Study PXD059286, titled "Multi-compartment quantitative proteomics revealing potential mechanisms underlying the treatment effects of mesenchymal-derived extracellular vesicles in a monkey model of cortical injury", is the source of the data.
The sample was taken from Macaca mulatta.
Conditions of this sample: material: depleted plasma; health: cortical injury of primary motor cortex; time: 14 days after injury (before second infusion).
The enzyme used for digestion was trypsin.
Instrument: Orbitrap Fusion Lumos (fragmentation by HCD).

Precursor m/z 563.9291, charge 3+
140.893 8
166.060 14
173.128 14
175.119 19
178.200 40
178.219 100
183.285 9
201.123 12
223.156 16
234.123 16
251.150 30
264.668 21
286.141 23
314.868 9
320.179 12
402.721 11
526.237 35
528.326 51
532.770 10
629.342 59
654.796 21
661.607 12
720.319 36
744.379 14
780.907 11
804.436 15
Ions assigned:
175.119 → y1 +R
528.326 → y4 +PKQ
264.668 → y4 2+
804.436 → y6 +FE
402.721 → y6 2+
654.796 → y10 2+
720.319 → y11 2+ +M
526.237 → y12 3+ +H
251.150 → b2 +LH
320.179 → y5-H2O 2+
223.156 → a2
Proposed peptide: LHMDEMEFEPKQR
Probability correct: 0.99
Modified residues: none
Monoisotopic mass: 1688.7651 Da
Bond coverage: 6 of 12
Source protein: Vascular cell adhesion protein 1 (VCAM1, F6W7X9)
Location: 487-499
Residues whose order the peaks leave open: D4-E7, F8-E9, P10-Q12